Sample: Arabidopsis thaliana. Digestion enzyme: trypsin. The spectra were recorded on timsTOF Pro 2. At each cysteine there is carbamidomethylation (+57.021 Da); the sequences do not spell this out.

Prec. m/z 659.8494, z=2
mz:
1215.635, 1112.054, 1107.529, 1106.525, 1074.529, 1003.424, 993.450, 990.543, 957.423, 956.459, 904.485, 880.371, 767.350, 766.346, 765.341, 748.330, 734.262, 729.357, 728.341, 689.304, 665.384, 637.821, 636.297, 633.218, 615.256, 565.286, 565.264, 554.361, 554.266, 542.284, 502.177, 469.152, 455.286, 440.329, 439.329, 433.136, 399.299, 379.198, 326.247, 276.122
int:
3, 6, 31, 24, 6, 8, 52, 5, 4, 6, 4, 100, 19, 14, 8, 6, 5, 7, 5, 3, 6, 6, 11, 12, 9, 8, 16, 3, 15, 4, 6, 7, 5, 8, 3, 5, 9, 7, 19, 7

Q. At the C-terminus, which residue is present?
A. Lysine (K).

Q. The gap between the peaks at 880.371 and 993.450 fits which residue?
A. Here the gap is 113.079, a match for leucine or isoleucine (L/I) with its residue mass of 113.084.

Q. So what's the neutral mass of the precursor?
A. Evaluating 2 × (m/z − 1.00728) gives 1317.684 Da.

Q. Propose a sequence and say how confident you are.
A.
1. LVLLDEADAMTK, almost certain, 99%

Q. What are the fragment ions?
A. {"379.198": "y_3", "565.264": "y_5", "636.297": "y_6", "765.341": "y_7", "880.371": "y_8", "993.450": "y_9", "1106.525": "y_10", "326.247": "b_3", "439.329": "b_4", "554.361": "b_5", "748.330": "y_7-NH3", "665.384": "b_6-H2O", "1107.529": "y_10 iso1"}

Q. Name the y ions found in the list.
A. y3, y5, y6, y7, y8, y9 and y10.

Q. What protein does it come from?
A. Replication factor C subunit 5 (RFC5, Q9CAQ8), residues 141 to 152 (not unique: other genes encoding it, 1).